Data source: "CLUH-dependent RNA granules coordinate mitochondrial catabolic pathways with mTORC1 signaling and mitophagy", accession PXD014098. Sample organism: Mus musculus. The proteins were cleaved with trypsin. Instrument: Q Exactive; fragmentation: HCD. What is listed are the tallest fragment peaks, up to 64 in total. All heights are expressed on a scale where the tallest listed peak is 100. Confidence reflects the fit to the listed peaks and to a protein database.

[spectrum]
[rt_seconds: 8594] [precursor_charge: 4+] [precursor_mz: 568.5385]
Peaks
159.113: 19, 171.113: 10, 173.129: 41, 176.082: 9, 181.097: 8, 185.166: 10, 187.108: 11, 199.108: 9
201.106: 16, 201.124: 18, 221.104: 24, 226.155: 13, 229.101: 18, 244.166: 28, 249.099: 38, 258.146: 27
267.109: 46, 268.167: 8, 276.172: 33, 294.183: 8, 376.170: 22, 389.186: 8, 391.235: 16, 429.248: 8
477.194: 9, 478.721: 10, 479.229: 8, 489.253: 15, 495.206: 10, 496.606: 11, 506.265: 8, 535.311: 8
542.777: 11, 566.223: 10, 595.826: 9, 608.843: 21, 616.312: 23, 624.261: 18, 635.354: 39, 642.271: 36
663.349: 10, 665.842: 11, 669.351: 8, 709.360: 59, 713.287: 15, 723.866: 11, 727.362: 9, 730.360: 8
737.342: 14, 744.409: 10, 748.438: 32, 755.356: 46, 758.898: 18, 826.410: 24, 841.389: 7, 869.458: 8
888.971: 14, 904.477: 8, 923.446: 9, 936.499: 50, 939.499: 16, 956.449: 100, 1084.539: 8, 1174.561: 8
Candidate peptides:
#1 EHPMFLVSVFKPESHDFPK (prob. 99%)
Modifications: none; Chemical formula: C107H155N25O28S; Monoisotopic mass: 2270.1194 Da; Mass error: +2.4 ppm; Intensity explained: 60%; Bonds covered: 13 of 18; From protein: Immunity-related GTPase family M protein 2 (Irgm2, A0A140LIF8); Organism: Mus musculus; Order not shown by the fragments: E1-H2, P3-M4, P12-E13, S14-H15, P18-K19
Assignments: int VS-CO (159.113), int VS (187.108), int PM-CO (201.106), y(2)-H2O (226.155), int PM (229.101), y(2) (244.166), b(2)-H2O (249.099), b(2) (267.109), int FK (276.172), int PMF (376.170), y(3) (391.235), b(4)-H2O (477.194), int PMFL (489.253), b(4) (495.206), y(4) (506.265), y(9)²⁺ (542.777), int PESHD (566.223), y(10)²⁺ (616.312), b(5)-H2O (624.261), b(5) (642.271), y(11)²⁺ (665.842), y(12)²⁺ (709.360), int PESHDF (713.287), a(6) (727.362), y(6) (730.360), b(6)-H2O (737.342), b(6) (755.356), y(13)²⁺ (758.898), y(7)-H2O (841.389), y(15)²⁺ (888.971), b(8)-H2O (923.446), y(8) (956.449), y(9) (1084.539)